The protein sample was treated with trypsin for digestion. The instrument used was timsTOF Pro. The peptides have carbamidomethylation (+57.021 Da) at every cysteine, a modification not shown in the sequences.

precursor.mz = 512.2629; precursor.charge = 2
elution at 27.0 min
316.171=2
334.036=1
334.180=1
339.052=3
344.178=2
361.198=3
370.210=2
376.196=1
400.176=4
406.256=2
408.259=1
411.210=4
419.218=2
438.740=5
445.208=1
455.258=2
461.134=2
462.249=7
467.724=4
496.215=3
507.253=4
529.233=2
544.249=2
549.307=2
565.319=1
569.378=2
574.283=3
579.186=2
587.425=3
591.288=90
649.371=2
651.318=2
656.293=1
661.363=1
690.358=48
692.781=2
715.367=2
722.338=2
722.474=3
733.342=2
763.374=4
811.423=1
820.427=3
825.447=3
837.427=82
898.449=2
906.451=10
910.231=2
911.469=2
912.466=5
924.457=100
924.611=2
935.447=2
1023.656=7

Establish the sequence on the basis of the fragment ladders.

The precursor appears at m/z 512.2629 with charge 2+; its neutral mass is 1022.511 Da.

y ions read from the C-terminal end; the starting point is water plus a proton (19.018):
y2 361.198: +342.180 = a gap that could be R + W
y3 462.249: +101.051 = T
y4 591.288: +129.039 = E
y5 690.358: +99.070 = V
y6 837.427: +147.069 = F
y7 924.457: +87.030 = S
Step from the final y ion to the whole peptide (MH+): 99.06 = V

Reading, N- to C-terminus: VSFVET<gap 342.180> (unresolved stretches are given as masses).

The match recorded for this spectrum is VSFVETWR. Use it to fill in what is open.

342.180: WR, 342.180 by calculation
The whole peptide comes to 1022.519 Da, against 1022.511 measured.

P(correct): 0.99
Explained peaks: 924.457 (y7), 591.288 (y4), 837.427 (y6), 690.358 (y5), 906.451 (y7-H2O), 462.249 (y3), 361.198 (y2), 419.218 (y6++), 344.178 (y2-NH3), 316.171 (b3-H2O), 334.180 (b3)